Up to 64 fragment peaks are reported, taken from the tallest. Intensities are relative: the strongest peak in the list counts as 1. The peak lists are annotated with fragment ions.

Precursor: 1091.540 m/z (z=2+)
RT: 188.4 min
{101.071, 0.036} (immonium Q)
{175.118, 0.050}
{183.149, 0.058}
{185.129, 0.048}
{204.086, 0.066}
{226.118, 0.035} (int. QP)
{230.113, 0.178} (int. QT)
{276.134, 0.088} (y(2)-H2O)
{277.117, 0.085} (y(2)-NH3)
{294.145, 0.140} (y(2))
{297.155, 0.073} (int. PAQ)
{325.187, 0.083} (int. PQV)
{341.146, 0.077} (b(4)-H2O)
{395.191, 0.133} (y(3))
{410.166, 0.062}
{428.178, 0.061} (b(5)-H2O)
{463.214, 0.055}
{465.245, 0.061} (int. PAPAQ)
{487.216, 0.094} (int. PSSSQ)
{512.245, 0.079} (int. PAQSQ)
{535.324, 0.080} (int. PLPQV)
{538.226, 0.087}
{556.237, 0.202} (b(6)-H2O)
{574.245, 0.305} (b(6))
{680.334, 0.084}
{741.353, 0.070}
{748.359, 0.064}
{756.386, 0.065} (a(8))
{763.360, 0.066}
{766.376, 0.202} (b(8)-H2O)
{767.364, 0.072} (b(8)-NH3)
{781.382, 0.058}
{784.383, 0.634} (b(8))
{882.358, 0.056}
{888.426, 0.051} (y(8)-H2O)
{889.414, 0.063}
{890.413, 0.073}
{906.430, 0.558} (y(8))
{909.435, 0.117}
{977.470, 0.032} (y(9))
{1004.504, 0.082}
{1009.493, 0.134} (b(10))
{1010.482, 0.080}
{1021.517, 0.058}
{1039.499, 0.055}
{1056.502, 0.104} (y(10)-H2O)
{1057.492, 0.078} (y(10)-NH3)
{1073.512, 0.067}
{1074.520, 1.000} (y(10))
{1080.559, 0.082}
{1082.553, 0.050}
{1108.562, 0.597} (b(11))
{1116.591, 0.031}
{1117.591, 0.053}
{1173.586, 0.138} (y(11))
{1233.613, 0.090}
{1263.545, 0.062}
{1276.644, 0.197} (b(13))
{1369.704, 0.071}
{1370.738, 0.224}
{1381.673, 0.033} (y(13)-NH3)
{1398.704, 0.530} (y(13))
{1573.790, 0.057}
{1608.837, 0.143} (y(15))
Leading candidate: SPSSSQPLPQVPAPAQSQTQF (prob. 90%)
Mods: none; Formula: C95H148N26O33; Theoretical neutral mass: 2181.0702 Da; Intensity explained: 75%; Protein's organism: Homo sapiens; Precursor neutral mass: 2181.065 Da

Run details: The sample material stems from Homo sapiens. Peptides were fragmented with HCD.